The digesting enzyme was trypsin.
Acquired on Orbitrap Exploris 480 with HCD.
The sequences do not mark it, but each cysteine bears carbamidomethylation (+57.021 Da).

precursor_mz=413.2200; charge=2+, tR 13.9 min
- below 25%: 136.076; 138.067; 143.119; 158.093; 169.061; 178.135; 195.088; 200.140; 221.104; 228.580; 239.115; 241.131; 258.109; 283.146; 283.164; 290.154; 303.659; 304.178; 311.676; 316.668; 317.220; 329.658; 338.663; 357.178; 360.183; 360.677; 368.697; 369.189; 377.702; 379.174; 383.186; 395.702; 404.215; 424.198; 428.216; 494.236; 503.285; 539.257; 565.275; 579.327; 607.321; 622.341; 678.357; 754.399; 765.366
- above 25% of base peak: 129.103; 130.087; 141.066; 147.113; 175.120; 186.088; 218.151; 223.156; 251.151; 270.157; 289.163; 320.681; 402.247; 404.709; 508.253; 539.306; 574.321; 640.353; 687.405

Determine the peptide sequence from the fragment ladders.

The neutral mass calculated from the precursor m/z 413.2200 and charge 2+ is 824.425 Da.

y ladder from the C-terminus, baseline water + proton = 19.018:
y1 175.120: +156.102 = R
y2 289.163: +114.043 = N
y3 402.247: +113.084 = L/I
y4 539.306: +137.059 = H
y5 640.353: +101.047 = T
y6 754.399: +114.046 = N
Beyond the last y ion, up to the whole peptide (MH+): 71.03 = A

The b ladder begins at 1.007 (a proton) and is read from the N-terminus:
b2 186.088: +185.081 = a gap, perhaps A + N, or G + Q
b4 424.198: +238.110 = a gap, perhaps H + T
End of the b ladder to MH+ - H2O: 383.22 = an unread stretch

Peptide matched to the spectrum: ANTHLNR, computed mass 824.425 Da. Telling L from I takes more than these masses.

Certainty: 99%
Peaks accounted for: [(402.25, "y3"), (539.31, "y4"), (270.16, "y4^2+"), (640.35, "y5"), (251.15, "internal HL"), (223.16, "internal HL-28"), (186.09, "b2"), (175.12, "y1"), (320.68, "y5^2+"), (289.16, "y2"), (404.71, "precursor-17^2+"), (377.70, "y6^2+"), (311.68, "y5-18^2+"), (169.06, "b2-17"), (369.19, "y6-17^2+"), (368.70, "y6-18^2+"), (239.12, "internal TH"), (404.22, "precursor-18^2+"), (158.09, "a2"), (754.40, "y6"), (424.20, "b4"), (221.10, "internal TH-18"), (622.34, "y5-18")]